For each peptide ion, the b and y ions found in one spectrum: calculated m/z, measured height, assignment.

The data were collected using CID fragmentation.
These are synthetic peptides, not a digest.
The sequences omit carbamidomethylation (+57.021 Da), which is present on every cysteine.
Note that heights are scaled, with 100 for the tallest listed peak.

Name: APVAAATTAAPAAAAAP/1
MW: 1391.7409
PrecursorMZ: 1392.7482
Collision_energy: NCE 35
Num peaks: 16
568.309 1 y7
582.325 1 b7
639.346 3 y8
683.372 3 b8
754.409 4 b9
811.431 1 y10
825.446 14 b10
912.479 1 y11
922.499 1 b11
993.536 6 b12
1064.573 5 b13
1135.611 9 b14
1206.648 25 b15
1224.658 2 y15
1277.685 100 b16
1321.711 1 y16

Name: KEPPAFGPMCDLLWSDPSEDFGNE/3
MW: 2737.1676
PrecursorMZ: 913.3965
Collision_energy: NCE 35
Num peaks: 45
258.145 1 b2
262.103 1 y2
262.147 1 b5++
319.125 2 y3
355.198 3 b3
364.192 1 b7++
452.250 2 b4
466.193 2 y4
478.239 1 b9++
523.287 7 b5
558.254 4 b10++
581.220 6 y5
615.768 4 b11++
670.356 13 b6
672.310 11 b12++
710.263 4 y6
727.377 8 b7
728.852 68 b13++
797.295 3 y7
821.891 100 b14++
824.430 7 b8
865.407 43 b15++
894.348 25 y8
922.921 10 b16++
955.471 6 b9
971.447 8 b17++
1009.375 28 y9
1014.963 4 b18++
1079.485 33 b19++
1096.406 44 y10
1115.501 3 b10
1136.998 14 b20++
1210.532 35 b21++
1230.528 9 b11
1239.043 16 b22++
1282.486 36 y11
1296.064 30 b23++
1343.612 2 b12
1395.570 4 y12
1456.696 2 b13
1508.654 1 y13
1623.681 2 y14
1642.776 1 b14
1729.808 1 b15
1844.835 1 b16

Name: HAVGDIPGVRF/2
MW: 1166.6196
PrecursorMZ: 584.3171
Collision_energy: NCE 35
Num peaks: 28
166.086 1 y1
209.103 41 b2
288.169 1 y5++
297.156 1 b6++
308.172 12 b3
322.187 4 y2
365.193 3 b4
374.193 1 b8++
402.224 1 y7++
421.256 1 y3
423.727 1 b9++
430.735 1 y8++
478.277 3 y4
480.220 30 b5
480.269 30 y9++
501.778 15 b10++
515.788 1 y10++
575.330 100 y5
593.304 13 b6
688.414 47 y6
690.357 2 b7
747.378 1 b8
803.441 5 y7
846.447 3 b9
860.462 48 y8
959.531 76 y9
1002.548 1 b10
1030.568 14 y10

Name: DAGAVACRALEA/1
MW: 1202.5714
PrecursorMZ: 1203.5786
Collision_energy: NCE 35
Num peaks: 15
403.219 1 y4
414.198 1 b5
485.235 1 b6
559.320 1 y5
645.266 1 b7
719.350 1 y6
790.388 1 y7
801.367 5 b8
872.404 2 b9
889.456 1 y8
960.493 1 y9
985.488 3 b10
1017.515 16 y10
1088.552 100 y11
1114.531 25 b11

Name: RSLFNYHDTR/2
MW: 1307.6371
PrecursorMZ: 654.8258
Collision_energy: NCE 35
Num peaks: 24
244.140 1 b2
276.167 62 y2
309.672 1 b5++
346.162 1 y5++
357.224 1 b3
391.194 1 y3
391.203 1 b6++
459.733 1 b7++
476.717 1 y7++
504.293 1 b4
517.246 1 b8++
528.253 1 y4
533.259 1 y8++
567.770 1 b9++
618.336 1 b5
691.316 1 y5
781.399 1 b6
805.359 1 y6
918.458 2 b7
952.427 1 y7
1033.485 100 b8
1065.511 1 y8
1134.533 2 b9
1152.543 3 y9

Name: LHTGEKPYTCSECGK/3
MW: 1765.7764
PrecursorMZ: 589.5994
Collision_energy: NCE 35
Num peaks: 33
204.134 1 y2
205.113 1 b4++
247.107 1 y4++
251.150 23 b2
352.198 3 b3
364.165 4 y3
370.639 1 y6++
382.208 1 b7++
409.219 1 b4
421.163 1 y7++
463.740 1 b8++
493.208 1 y4
514.264 1 b9++
538.262 1 b5
551.221 4 y9++
580.240 8 y5
615.268 4 y10++
637.795 1 b11++
666.357 1 b6
679.789 1 y11++
702.317 1 b12++
708.300 30 y12++
740.270 3 y6
758.824 100 y13++
763.410 1 b7
782.332 1 b13++
810.843 3 b14++
841.318 3 y7
926.473 1 b8
1004.381 1 y8
1027.521 1 b9
1101.434 5 y9
1229.529 1 y10